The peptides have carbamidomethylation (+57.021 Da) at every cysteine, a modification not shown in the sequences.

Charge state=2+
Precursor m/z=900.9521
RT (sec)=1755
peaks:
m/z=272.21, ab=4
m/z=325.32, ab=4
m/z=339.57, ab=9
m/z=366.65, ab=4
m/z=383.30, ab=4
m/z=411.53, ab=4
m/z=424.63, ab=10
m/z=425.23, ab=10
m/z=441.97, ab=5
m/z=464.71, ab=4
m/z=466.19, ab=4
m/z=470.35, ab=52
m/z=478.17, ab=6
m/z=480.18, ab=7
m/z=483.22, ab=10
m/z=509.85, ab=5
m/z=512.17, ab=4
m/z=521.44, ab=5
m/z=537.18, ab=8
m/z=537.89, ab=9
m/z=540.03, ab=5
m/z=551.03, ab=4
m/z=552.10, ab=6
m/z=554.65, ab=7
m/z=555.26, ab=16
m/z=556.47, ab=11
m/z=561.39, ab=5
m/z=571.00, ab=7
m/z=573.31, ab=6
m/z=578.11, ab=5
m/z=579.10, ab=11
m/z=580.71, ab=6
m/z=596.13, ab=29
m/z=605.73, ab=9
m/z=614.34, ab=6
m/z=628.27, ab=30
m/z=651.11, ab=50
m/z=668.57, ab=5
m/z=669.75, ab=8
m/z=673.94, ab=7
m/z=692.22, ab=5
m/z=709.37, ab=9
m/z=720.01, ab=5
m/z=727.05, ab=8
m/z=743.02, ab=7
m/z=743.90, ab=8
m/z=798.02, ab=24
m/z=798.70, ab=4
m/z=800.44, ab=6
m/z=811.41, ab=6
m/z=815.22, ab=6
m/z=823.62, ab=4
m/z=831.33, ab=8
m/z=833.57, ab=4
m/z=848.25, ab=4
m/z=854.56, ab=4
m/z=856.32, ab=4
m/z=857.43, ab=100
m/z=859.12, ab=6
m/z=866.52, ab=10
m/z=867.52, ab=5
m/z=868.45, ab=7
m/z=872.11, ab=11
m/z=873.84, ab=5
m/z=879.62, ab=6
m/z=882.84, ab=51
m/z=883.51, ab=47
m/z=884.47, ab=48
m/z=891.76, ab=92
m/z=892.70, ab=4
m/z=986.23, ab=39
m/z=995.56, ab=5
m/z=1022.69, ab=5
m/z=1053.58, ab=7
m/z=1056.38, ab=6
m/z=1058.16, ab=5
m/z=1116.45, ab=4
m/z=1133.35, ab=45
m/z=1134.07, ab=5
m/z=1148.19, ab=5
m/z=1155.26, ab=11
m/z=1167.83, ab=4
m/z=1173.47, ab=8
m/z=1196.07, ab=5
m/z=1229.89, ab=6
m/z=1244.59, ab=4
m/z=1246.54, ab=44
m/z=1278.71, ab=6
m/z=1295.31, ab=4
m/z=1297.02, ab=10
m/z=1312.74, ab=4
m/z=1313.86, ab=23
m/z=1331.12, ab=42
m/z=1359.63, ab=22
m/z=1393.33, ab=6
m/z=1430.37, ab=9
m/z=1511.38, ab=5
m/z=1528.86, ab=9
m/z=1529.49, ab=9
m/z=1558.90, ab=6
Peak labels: y2 = 272.21; y4 = 470.35; y6 = 628.27; y8 = 872.11; y9 = 986.23; y10 = 1133.35; y11 = 1246.54; y12 = 1359.63; y13 = 1430.37; b5 = 555.26; b10 = 1173.47; b14 = 1529.49; y10-NH3 = 1116.45; b4-NH3 = 425.23; b5-H2O = 537.18; b6-NH3 = 651.11; precursor-H2O^2+ = 891.76
Shortlist:
1. QNQALLFNEDGTPTPR (99%)
Theoretical neutral mass: 1799.8802 Da
Error: +5.2 ppm
Share of listed intensity explained: 36%
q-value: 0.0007
Protein: NAD(P)-dependent dehydrogenase (Short-subunit alcohol dehydrogenase family) (C8U37_10377, A0A2T5IPD9)
Organism: Trichococcus patagoniensis
Precursor neutral mass: 1799.890 Da
Residues whose order the peaks leave open: Q1-Q3, E9-D10, G11-T12, P13-T14, P15-R16

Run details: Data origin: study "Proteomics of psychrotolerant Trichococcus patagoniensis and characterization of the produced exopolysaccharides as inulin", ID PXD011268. This one is from Trichococcus patagoniensis. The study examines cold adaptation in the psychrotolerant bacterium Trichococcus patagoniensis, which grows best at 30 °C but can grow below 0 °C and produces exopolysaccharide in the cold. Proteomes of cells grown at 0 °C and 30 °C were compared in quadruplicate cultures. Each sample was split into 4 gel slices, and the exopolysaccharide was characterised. Experimental condition: strain: DSM 18806T; material: cells; treatment: growth at 0 °C; extract: French press lysate, in-gel tryptic digest; fraction: gel slice d. The peptides result from digestion with trypsin. The measurements used LTQ Orbitrap as the mass spectrometer and CID for fragmentation. The fragment scans are low resolution (about ±0.5 m/z).